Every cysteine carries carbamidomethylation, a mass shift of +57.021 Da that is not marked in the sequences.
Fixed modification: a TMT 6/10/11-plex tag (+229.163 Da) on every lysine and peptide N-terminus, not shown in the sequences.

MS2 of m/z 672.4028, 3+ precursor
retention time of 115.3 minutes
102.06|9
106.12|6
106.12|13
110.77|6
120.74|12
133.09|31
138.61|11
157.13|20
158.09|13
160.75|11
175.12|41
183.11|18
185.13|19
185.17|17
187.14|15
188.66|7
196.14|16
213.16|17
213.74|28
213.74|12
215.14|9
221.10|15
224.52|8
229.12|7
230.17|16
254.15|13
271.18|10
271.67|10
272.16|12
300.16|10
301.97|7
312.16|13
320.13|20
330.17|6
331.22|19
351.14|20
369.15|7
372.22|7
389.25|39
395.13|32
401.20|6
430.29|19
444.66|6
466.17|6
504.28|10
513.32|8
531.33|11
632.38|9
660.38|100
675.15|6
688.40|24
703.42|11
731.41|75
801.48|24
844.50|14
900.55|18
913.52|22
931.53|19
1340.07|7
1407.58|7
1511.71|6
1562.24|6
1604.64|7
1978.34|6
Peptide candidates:
1. TVTEALSALVIALDTLR (almost certain)
Mods: only the fixed ones; Chemical formula: C87[13C]4H160N21[15N]O28; Monoisotopic mass: 2014.1877 Da; Error: -0.6 ppm; Intensity explained: 66%; Order not fixed by the main ion series: A8-L9, A12-L13, T15-L16
Fragment matches:
Imm-E: 102.06
int(AL-CO): 157.13
y_1-NH3: 158.09
y_1: 175.12
int(AL): 185.13
int(LV-CO): 185.17
int(TL-CO): 187.14
int(LV): 213.16
int(TL): 215.14
int(LD): 229.12
whole tag: 230.17
int(ALS-H2O): 254.15
y_2-NH3: 271.18
int(ALS): 272.16
int(ALD): 300.16
int(VTE-H2O): 312.16
int(VTE): 330.17
b_1: 331.22
y_3-NH3: 372.22
y_3: 389.25
int(VTEA): 401.20
b_2: 430.29
y_4: 504.28
b_3-H2O: 513.32
b_3: 531.33
a_4: 632.38
b_4: 660.38
y_6: 688.40
a_5: 703.42
b_5: 731.41
y_7: 801.48
b_6: 844.50
y_8: 900.55
b_7-H2O: 913.52
b_7: 931.53

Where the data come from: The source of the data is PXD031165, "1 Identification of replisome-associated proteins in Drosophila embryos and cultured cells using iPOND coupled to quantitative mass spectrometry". Derived from Drosophila melanogaster. Conditions of this sample: material: whole embryos; time: 3-5 h after egg laying (post-MZT); extract: iPOND streptavidin pull-down of EdU-labelled nascent chromatin; multiplexed conditions: EdU pulse and thymidine chase replicates. Digestion protease: trypsin. Note that fragmentation was by HCD.